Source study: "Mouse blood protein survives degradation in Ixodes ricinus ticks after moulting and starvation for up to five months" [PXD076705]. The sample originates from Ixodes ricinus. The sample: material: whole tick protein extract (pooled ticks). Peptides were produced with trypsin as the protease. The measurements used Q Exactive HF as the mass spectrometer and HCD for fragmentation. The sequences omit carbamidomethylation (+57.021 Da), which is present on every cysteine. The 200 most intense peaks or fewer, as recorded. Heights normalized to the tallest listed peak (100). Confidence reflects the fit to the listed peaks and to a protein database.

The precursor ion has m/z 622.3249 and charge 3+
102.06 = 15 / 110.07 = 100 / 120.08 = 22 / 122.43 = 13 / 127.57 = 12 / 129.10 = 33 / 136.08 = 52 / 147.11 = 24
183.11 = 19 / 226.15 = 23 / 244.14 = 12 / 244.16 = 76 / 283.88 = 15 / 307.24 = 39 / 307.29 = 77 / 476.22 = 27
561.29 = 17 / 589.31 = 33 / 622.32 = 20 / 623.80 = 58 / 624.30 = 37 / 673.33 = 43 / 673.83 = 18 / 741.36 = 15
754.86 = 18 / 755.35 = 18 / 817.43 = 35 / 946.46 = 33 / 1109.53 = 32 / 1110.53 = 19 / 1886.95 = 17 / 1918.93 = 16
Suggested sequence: [-17.0265]-QVQHLVEEYHVYLPK (confident, 99%)
Mods: cyclisation to pyroglutamate on the N-terminus | Molecular formula: C88H129N21O24 | Error: +0.5 ppm | Matched intensity: 63% | Bonds covered: 9 of 14 | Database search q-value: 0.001 | Protein's organism: Ixodes ricinus
Fragment annotation: 102.06 -> imm(E), 110.07 -> imm(H), 129.10 -> y(1)-H2O, 136.08 -> imm(Y), 147.11 -> y(1), 183.11 -> a(2), 226.15 -> y(2)-H2O, 244.16 -> y(2), 476.22 -> b(4), 589.31 -> b(5), 622.32 -> parent^3, 673.33 -> b(11)^2, 673.83 -> b(11)^2 M+1, 754.86 -> b(12)^2, 817.43 -> b(7), 946.46 -> b(8), 1109.53 -> b(9), 1110.53 -> b(9) M+1